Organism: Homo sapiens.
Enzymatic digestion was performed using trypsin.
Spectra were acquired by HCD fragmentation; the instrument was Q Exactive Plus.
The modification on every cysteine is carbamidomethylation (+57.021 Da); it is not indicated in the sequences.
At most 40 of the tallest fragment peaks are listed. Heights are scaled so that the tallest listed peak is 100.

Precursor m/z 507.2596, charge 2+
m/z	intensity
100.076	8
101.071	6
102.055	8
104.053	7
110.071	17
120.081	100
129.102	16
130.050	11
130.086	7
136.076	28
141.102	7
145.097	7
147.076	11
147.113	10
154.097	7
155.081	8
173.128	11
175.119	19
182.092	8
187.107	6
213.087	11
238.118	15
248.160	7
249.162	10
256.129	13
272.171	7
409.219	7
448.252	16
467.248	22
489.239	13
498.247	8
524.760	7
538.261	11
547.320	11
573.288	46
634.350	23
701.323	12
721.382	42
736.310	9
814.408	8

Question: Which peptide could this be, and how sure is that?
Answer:
1) QALYEYAR (prob. 90%)

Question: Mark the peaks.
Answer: 175.119 -> y1 +R, 409.219 -> y3 +YA, 538.261 -> y4 +E, 701.323 -> y5 +Y, 814.408 -> y6 +L, 182.092 -> b2-H2O, 101.071 -> a1, 498.247 -> precursor-H2O++, 102.055 -> E immonium, 136.076 -> Y immonium

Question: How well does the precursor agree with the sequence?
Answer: Referenced to the computed m/z of 507.2562, the error is +6.8 ppm.

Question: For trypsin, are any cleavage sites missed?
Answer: It has none.

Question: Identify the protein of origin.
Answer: Lipid droplet-regulating VLDL assembly factor AUP1 (AUP1, Q9Y679), residues 391 to 398.

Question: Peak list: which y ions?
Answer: y1, y3, y4, y5 and y6.